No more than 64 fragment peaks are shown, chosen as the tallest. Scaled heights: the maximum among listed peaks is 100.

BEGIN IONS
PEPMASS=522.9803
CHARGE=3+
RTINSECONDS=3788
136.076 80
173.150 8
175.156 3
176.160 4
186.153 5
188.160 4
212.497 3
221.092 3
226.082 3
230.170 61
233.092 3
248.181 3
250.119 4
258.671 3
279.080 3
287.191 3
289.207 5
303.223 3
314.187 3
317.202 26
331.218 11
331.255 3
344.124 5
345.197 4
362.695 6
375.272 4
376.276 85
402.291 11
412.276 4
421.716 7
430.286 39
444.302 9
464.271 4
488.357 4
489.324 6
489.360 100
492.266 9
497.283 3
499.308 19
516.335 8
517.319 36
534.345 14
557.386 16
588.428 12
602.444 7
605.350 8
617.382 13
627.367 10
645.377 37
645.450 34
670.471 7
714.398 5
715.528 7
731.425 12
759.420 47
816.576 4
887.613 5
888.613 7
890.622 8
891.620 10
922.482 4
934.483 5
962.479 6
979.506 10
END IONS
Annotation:
136.076: immonium Y
221.092: int(YG)
230.170: tag ion
289.207: a1
317.202: b1
376.276: y1
402.291: a2
412.276: b2-H2O
430.286: b2
489.324: a3
489.360: y2
499.308: b3-H2O
517.319: b3
588.428: y3
617.382: a4
627.367: b4-H2O
645.377: b4
645.450: y4
731.425: a5
759.420: b5
922.482: b6
962.479: b7-NH3
979.506: b7
Peptide candidates:
  (tmt)-SLSQNYGVLK(tmt), probability 0.99
Modified residues: a TMT 6/10/11-plex tag on the N-terminus and a TMT 6/10/11-plex tag on K10
Molecular formula: C65[13C]8H121N15[15N]2O20
Monoisotopic mass: 1565.9183 Da
Error: +0.5 ppm
Matched intensity: 74%
Cleavages seen: 9 of 9
From protein: Peroxiredoxin-2 (Prdx2, Q61171)
Residues: 110-119
Species: Mus musculus
Residues whose order the peaks leave open: none

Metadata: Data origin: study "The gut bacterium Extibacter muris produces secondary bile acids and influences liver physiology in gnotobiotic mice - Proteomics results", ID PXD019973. The sample material stems from Mus musculus. Cleaved with trypsin. Instrument for these spectra: Q Exactive HF.